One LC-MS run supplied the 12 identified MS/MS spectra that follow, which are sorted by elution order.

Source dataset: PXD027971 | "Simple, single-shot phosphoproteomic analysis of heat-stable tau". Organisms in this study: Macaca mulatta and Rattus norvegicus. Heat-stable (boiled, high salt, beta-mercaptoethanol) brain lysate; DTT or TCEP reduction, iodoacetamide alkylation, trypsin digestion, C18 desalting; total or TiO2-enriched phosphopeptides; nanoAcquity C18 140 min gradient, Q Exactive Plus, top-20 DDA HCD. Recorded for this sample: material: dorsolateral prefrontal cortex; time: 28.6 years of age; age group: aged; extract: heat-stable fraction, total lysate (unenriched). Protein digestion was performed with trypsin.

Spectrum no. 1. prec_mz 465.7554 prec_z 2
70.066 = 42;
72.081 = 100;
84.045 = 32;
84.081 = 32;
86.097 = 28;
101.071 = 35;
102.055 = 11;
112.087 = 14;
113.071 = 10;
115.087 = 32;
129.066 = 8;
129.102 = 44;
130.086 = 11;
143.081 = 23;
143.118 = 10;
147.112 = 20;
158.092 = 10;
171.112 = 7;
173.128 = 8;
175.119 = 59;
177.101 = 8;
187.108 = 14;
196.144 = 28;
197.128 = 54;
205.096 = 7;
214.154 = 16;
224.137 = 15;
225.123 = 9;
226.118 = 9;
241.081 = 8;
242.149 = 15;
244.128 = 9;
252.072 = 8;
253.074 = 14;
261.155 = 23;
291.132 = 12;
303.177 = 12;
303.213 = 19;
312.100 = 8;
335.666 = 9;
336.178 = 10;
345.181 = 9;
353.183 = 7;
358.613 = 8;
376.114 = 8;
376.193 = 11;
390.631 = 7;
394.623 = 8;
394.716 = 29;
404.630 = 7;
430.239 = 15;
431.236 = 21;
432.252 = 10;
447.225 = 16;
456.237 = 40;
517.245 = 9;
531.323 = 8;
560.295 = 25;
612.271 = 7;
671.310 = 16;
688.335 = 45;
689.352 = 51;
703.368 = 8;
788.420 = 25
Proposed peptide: AAVEQEKR
Probability: 99%
Modified residues: none | Formula: C38H67N13O14 | Measured neutral mass: 929.496 Da | Stretches of unproven order: E4-Q5
Annotated peaks:
imm V	72.081
y1	175.119
y5	689.352
imm Q	101.071
a2	115.087
imm K-NH3	84.081
imm E-H2O	84.045
y6(2+)	394.716
y6	788.420
b2	143.081
y2	303.213
a3	214.154
b3	242.149
b3-H2O	224.137
imm R-NH3	112.087
imm E	102.055
y5-H2O(2+)	336.178
y1-NH3	158.092
y3	432.252
y5(2+)	345.181
b4-H2O	353.183

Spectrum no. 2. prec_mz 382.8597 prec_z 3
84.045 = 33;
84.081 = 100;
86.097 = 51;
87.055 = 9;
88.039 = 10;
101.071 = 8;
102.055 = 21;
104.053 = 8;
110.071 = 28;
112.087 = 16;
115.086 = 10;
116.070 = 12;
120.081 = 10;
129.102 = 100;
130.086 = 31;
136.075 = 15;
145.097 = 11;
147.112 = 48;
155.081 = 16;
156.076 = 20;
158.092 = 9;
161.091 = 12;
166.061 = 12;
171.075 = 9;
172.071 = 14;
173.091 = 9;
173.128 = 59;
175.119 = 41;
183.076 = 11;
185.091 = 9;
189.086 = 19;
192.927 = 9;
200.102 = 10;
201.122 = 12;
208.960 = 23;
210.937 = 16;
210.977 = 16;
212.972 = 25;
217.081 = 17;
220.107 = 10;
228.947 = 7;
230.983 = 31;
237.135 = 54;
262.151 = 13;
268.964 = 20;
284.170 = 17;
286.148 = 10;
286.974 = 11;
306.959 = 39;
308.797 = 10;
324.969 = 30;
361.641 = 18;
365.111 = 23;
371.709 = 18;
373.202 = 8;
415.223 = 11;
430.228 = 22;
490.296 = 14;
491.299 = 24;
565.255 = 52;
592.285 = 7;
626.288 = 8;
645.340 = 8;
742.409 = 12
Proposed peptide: TSESPSKPGEK
Probability: 90%
Modified residues: none | Formula: C47H79N13O20 | Measured neutral mass: 1145.557 Da | Stretches of unproven order: T1-S2, P5-K7, P8-E10
Annotated peaks:
y1-H2O	129.102
imm K-NH3	84.081
y1	147.112
imm E-H2O	84.045
y1-NH3	130.086
y4	430.228
imm E	102.055
b2	189.086
y7(2+)	371.709
y7	742.409
a2	161.091
y8(2+)	415.223
b2-H2O	171.075

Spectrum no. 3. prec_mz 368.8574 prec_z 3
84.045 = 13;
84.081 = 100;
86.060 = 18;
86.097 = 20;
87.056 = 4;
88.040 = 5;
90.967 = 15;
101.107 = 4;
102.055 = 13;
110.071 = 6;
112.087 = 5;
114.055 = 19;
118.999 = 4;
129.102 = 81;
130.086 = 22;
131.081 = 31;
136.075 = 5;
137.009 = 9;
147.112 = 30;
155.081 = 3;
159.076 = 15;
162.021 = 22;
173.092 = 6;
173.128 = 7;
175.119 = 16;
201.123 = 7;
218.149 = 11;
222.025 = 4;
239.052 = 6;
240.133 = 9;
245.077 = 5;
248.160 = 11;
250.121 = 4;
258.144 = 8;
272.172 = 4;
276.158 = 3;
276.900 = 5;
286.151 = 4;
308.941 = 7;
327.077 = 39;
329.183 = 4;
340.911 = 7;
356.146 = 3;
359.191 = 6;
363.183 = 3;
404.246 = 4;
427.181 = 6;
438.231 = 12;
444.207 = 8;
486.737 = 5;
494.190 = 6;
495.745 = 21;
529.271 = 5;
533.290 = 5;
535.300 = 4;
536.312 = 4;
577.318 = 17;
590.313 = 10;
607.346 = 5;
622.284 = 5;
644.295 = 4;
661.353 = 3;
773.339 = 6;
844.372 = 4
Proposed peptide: KEDAAGEKEK
Probability: 99%
Modified residues: none | Formula: C45H77N13O19 | Measured neutral mass: 1103.550 Da | Stretches of unproven order: K1-E2, D3-A4
Annotated peaks:
imm K-NH3	84.081
y1-H2O	129.102
y1	147.112
y1-NH3	130.086
imm E	102.055
imm E-H2O	84.045
y5	590.313
b2-H2O	240.133
b2	258.144
b4	444.207
b4-NH3	427.181
y4	533.290
imm D	88.040
y3	404.246
a1	101.107
y6	661.353
b3-NH3	356.146
y2	276.158
precursor-NH3(3+)	363.183

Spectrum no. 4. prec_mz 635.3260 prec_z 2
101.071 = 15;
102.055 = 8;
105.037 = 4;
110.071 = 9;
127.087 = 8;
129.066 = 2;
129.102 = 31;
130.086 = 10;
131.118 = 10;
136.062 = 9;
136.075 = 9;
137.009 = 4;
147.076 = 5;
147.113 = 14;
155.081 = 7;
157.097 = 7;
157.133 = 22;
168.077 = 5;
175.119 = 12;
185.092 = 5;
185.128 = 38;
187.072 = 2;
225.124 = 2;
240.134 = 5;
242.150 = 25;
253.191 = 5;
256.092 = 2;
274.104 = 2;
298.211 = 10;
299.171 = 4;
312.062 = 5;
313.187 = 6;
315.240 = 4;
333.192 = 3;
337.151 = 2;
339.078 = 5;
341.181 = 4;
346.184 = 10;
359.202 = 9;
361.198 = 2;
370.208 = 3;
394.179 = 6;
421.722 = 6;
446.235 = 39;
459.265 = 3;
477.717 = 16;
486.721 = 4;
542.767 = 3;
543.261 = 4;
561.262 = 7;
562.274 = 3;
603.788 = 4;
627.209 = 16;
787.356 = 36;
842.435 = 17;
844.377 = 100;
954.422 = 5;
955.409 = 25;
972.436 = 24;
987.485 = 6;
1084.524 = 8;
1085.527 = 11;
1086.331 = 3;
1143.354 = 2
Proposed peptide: LAIQGPEDSPSR
Probability: 99%
Modified residues: none | Formula: C53H88N16O20 | Measured neutral mass: 1268.637 Da | Stretches of unproven order: L1-A2, P6-E7, P10-S11
Annotated peaks:
y8	844.377
y4	446.235
b2	185.128
y7	787.356
y9-NH3	955.409
internal-IQ	242.150
y9	972.436
a2	157.133
y9-H2O(2+)	477.717
imm Q	101.071
y1	175.119
y10	1085.527
b3	298.211
y3	359.202
imm E	102.055
internal-GP-CO	127.087
internal-SP-CO	157.097
y5	561.262
internal-GP	155.081
internal-AIQ	313.187
y7(2+)	394.179
y9-H2O	954.422
internal-SP	185.092
y9(2+)	486.721
y10(2+)	543.261
internal-IQG	299.171
internal-AIQG	370.208

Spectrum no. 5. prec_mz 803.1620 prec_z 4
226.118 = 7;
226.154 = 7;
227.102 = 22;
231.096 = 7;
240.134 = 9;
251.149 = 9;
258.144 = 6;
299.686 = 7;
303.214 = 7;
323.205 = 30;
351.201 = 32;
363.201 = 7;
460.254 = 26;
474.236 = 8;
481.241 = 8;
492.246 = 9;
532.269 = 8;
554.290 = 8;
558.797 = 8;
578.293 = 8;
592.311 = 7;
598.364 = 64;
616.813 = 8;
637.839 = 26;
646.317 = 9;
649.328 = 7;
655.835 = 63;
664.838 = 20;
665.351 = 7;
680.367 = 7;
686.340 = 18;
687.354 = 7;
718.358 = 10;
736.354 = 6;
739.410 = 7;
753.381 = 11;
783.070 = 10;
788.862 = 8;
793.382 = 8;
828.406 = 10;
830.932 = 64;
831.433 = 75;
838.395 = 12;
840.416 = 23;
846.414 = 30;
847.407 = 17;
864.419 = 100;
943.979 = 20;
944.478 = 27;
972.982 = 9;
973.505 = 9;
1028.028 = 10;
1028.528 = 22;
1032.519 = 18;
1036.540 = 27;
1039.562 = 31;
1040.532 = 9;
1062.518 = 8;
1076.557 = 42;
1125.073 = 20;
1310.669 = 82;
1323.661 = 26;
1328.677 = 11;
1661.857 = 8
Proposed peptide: KYGGSVGSQPPPPAPEPGPVPSSPSQEPPTKR
Probability: 90%
Modified residues: none | Formula: C142H221N39O46 | Measured neutral mass: 3208.619 Da | Stretches of unproven order: K1-Y2, G3-V6, P13-A14, P15-E16, P17-V20, P21-S23, P24-E27, P28-T30, K31-R32
Annotated peaks:
b9	864.419
y12	1310.669
y16(2+)+i	831.433
y16(2+)	830.932
y5	598.364
y12(2+)	655.835
y21(2+)	1076.557
internal-PGPV	351.201
y9	1039.562
b9-H2O	846.414
y18(2+)+i	944.478
b14	1323.661
internal-PPPPA	460.254
internal-PE	227.102
y20(2+)+i	1028.528
y18(2+)	943.979
y22(2+)	1125.073
b9-NH3	847.407
y20(2+)	1028.028
b8-H2O	718.358
internal-PPAPE	492.246
b11-H2O	1040.532
y30(3+)	973.505
b10(2+)	481.241
y16(3+)	554.290
b12(2+)	578.293
b6	592.311
y2	303.214
b7	649.328
internal-QP	226.118
y5(2+)	299.686
internal-PPPA	363.201
b8	736.354

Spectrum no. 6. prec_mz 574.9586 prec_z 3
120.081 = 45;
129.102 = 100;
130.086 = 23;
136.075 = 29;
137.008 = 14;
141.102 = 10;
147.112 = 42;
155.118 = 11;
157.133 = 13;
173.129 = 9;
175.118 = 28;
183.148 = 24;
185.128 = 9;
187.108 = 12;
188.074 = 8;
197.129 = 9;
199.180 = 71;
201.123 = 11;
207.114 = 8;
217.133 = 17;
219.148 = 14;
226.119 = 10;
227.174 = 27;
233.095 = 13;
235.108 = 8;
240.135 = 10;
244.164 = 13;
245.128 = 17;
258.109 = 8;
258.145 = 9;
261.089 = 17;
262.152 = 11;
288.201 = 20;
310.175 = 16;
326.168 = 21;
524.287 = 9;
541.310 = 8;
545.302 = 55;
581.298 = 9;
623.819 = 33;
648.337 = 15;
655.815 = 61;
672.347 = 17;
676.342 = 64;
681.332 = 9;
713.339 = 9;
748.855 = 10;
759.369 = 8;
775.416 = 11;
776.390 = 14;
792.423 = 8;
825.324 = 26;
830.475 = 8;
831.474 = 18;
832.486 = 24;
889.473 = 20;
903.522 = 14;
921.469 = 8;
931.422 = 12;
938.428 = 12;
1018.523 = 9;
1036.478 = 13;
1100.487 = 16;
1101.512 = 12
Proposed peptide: ILADPLDEM(ox)KAEAYK
Probability: 99%
Modified residues: oxidation on M9 | Formula: C76H123N17O26S | Measured neutral mass: 1721.854 Da | Stretches of unproven order: A3-D4, P5-L6, D7-K10, A11-A13
Annotated peaks:
y1-H2O	129.102
a2	199.180
y11(2+)	655.815
y1	147.112
y11-CH4SO(2+)	623.819
imm Y	136.075
b2	227.174
y1-NH3	130.086
internal-DPL	326.168
y9	1100.487
y2	310.175
y13(2+)	748.855
y5	581.298
y8-CH4SO	921.469
y7-CH4SO	792.423
Looks chimeric with: MELQEMQLK, charge 2, m/z 575.29; its peaks: b2 261.089, y5 648.337, y6 776.390, y7 889.473, y8 1018.523

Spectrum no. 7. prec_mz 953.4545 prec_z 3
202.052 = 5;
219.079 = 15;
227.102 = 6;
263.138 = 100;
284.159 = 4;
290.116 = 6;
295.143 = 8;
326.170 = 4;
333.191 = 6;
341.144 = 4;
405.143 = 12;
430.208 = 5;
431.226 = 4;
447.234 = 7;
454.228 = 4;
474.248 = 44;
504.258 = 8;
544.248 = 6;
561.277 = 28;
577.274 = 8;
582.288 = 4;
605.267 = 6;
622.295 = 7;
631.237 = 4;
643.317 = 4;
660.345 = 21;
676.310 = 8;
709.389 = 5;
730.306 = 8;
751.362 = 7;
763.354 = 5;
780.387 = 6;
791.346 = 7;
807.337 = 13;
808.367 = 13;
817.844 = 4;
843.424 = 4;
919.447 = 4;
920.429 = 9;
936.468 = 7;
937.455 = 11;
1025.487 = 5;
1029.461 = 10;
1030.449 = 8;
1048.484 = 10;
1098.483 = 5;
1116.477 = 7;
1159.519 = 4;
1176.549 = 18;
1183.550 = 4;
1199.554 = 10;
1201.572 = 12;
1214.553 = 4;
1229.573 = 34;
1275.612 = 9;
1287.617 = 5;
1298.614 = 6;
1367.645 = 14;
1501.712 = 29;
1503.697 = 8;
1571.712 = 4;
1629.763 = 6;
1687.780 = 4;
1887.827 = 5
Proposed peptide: VVGDRENGSDSLPSSAGSGDKPLSDPAPF
Probability: 90%
Modified residues: none | Formula: C120H188N34O47 | Measured neutral mass: 2857.342 Da | Stretches of unproven order: V2-D10, P13-A16, G17-D20, P22-D25, P26-A27, P28-F29
Annotated peaks:
y2	263.138
b12	1229.573
a12	1201.572
b22-NH3(2+)	1048.484
b10	1029.461
y28(3+)	920.429
b11	1116.477
b27(2+)	1298.614
y17	1629.763
b20	1887.827
b11-H2O	1098.483
y13	1287.617
b25(2+)	1214.553
b16	1571.712
y8	843.424
y4	431.226

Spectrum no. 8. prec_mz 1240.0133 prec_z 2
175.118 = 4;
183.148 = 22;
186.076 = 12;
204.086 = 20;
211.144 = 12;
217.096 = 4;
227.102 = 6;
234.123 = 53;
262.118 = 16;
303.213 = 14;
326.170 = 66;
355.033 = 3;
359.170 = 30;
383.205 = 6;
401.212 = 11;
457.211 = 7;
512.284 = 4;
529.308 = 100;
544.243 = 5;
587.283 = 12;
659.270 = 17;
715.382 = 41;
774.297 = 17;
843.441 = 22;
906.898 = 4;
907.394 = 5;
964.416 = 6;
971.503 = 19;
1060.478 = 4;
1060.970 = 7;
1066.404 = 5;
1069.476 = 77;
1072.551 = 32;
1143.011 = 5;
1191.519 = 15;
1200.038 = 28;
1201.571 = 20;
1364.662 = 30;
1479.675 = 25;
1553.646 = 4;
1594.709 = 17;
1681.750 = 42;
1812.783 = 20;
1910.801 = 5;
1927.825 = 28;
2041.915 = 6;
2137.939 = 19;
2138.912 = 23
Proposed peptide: NFPIDMS(ph)DDYETQQWPERK
Probability: 99%
Modified residues: phosphorylation on S7 | Formula: C105H152N27O39PS | Measured neutral mass: 2478.012 Da | Stretches of unproven order: N1-F2, I4-D5, M6-S7, Y10-E11, P16-E17, R18-K19
Annotated peaks:
y4	529.308
internal-PID	326.170
a2	234.123
y5	715.382
y8	1072.551
y10	1364.662
b3	359.170
y11	1479.675
internal-PI-CO	183.148
y6	843.441
y7	971.503
y12	1594.709
b2	262.118
y2	303.213
b5	587.283
internal-PI	211.144
internal-PIDM	457.211
y17-H3PO4(2+)+i	1060.970
internal-PE	227.102
internal-PER	383.205
y4-NH3	512.284
y17-H3PO4(2+)	1060.478

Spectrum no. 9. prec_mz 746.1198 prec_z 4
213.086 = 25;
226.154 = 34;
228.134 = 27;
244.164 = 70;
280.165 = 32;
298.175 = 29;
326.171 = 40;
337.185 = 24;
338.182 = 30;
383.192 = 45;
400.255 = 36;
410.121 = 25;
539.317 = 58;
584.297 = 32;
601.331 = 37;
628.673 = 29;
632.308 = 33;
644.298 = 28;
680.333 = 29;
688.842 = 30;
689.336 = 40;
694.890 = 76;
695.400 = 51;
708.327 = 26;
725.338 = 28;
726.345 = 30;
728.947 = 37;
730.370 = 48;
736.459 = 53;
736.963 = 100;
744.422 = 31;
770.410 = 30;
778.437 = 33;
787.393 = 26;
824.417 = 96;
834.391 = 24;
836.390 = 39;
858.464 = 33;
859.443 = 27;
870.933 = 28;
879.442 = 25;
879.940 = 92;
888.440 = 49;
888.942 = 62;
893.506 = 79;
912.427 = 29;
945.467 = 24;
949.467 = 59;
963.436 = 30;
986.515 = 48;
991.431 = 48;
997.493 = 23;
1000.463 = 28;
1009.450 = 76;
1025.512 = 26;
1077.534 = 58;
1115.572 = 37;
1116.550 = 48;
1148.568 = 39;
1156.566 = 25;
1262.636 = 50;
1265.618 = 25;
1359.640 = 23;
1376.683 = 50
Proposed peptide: AVC(cam)VLKGDS(ph)PVQGTINFEQKESNGPVK
Probability: 85%
Modified residues: carbamidomethylation on C3 and phosphorylation on S9 | Formula: C125H206N35O45PS | Measured neutral mass: 2980.450 Da | Stretches of unproven order: A1-V11, G13-I15, S22-N23, G24-K27
Annotated peaks:
y15(2+)	824.417
y16-NH3(2+)	879.940
y16(2+)+i	888.942
b18-H3PO4(2+)	949.467
y11	1262.636
y12	1376.683
y16(2+)	888.440
y9	986.515
y7	730.370
y6	601.331
y10	1115.572
y4	400.255
y8	858.464
y6-NH3	584.297
y12(2+)	688.842
y12-NH3(2+)	680.333
y14-NH3(2+)	787.393
y16-H2O(2+)	879.442
y12-NH3	1359.640

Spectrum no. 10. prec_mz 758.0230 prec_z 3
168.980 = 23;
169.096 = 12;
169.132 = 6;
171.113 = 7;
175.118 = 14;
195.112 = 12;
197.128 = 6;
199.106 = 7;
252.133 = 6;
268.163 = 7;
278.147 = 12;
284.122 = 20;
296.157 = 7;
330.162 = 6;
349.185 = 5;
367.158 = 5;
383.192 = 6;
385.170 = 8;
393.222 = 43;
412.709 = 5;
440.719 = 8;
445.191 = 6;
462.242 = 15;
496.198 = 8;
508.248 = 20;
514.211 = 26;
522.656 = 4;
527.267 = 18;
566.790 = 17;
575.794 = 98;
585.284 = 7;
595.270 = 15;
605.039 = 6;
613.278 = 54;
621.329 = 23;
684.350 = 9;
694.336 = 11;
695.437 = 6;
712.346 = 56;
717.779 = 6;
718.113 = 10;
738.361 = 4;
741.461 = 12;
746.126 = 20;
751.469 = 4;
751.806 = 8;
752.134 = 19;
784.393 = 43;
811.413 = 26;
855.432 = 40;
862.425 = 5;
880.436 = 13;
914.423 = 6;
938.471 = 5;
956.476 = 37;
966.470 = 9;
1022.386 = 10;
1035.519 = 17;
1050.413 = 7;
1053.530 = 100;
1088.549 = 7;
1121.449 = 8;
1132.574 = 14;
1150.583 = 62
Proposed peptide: VPADT(ph)EVVC(cam)APPTAYIDFAR
Probability: 90%
Modified residues: phosphorylation on T5 and carbamidomethylation on C9 | Formula: C98H151N24O34PS | Measured neutral mass: 2271.047 Da | Stretches of unproven order: V1-P2, T5-A10, F18-A19
Annotated peaks:
y9	1053.530
y10(2+)	575.794
y10	1150.583
y3	393.222
y6	784.393
y7	855.432
y8	956.476
y5	621.329
y4	508.248
internal-PAD	284.122
y9(2+)	527.267
y9-H2O	1035.519
y10-H2O(2+)	566.790
b6-H3PO4	595.270
y10-H2O	1132.574
y1	175.118
internal-PPT-H2O	278.147
internal-PA	169.096
internal-PP	195.112
b7-H3PO4	694.336
internal-PPT	296.157
internal-PT-CO	171.113
b3	268.163
internal-PT	199.106
b2	197.128
b4	383.192
a2	169.132
y8-H2O	938.471

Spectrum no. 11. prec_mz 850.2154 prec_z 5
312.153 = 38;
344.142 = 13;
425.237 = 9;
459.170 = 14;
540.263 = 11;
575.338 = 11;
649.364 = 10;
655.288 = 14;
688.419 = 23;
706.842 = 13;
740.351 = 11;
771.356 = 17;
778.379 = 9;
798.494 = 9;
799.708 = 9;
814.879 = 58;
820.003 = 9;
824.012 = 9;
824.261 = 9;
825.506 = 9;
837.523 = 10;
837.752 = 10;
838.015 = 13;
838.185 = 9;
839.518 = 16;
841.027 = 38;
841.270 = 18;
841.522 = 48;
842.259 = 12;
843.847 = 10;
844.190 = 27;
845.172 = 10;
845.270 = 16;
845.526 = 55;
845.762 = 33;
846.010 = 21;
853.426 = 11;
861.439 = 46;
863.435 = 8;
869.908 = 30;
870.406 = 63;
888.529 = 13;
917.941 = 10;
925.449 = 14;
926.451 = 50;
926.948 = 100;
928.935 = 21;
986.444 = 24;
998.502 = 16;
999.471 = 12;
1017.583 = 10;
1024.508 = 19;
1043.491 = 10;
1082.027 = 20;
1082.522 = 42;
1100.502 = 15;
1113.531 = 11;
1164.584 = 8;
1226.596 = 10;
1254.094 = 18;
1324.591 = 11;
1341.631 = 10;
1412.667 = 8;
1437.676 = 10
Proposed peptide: TGEKPNGSVEPERELDLPVDLDDISEADLDHPDLFQNK
Probability: 90%
Modified residues: none | Formula: C182H284N48O69 | Measured neutral mass: 4246.041 Da | Stretches of unproven order: T1-S8, V9-E10, P11-D16, P18-V19, D23-I24, S25-E26, P32-D33, L34-K38
Annotated peaks:
b17(2+)+i	926.948
y14(2+)	814.879
b17(2+)	926.451
y7	861.439
b20(2+)+i	1082.522
internal-PVD	312.153
b16(2+)	869.908
y17(2+)	986.444
y16(2+)	928.935
b20(2+)	1082.027
b19(2+)	1024.508
b8	771.356
y8	998.502
y19(2+)	1100.502
internal-PVDLDD	655.288
internal-DLDD	459.170
internal-DLD	344.142
y12(2+)	706.842
b10	999.471
internal-PVDLD	540.263
internal-PERELD	740.351
y11-NH3	1324.591
y9	1113.531
b17-NH3(2+)	917.941
y10	1226.596
y11	1341.631
y5	649.364
internal-DLPV	425.237
y12	1412.667

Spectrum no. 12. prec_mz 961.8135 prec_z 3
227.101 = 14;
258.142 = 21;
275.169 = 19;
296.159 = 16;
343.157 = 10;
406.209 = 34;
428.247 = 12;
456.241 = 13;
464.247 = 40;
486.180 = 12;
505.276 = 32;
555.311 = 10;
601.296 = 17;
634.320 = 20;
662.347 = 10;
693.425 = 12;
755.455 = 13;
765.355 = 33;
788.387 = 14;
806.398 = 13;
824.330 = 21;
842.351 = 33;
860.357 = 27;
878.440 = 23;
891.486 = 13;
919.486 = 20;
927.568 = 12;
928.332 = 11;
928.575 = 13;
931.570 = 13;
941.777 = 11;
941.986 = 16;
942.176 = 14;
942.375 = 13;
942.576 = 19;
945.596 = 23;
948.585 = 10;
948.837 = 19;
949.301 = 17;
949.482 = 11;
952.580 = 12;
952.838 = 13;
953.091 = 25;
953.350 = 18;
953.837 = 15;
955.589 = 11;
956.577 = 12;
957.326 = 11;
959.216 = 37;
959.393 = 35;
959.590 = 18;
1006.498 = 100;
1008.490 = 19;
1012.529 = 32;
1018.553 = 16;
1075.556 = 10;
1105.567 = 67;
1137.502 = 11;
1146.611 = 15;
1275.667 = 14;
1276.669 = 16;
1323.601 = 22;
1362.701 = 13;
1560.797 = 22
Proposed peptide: SVSDGPESTPPTPAPTSGIVGALMEVMQK
Probability: 90%
Modified residues: none | Formula: C123H203N31O44S2 | Measured neutral mass: 2882.419 Da | Stretches of unproven order: S1-T9, P10-A14, P15-T16, G18-I19, Q28-K29
Annotated peaks:
y9	1006.498
y10	1105.567
internal-PPTPA	464.247
y3	406.209
y6	765.355
b9-H2O	842.351
y4	505.276
y20(2+)	1012.529
b9	860.357
y7	878.440
y15	1560.797
b14	1323.601
y2-NH3	258.142
y5	634.320
y2	275.169
internal-TPP	296.159
y12+i	1276.669
y12	1275.667
internal-PE	227.101
internal-PTSGI	456.241
y13	1362.701
b12-H2O	1137.502
y8	949.482
internal-PTSGIV	555.311
internal-PTSG	343.157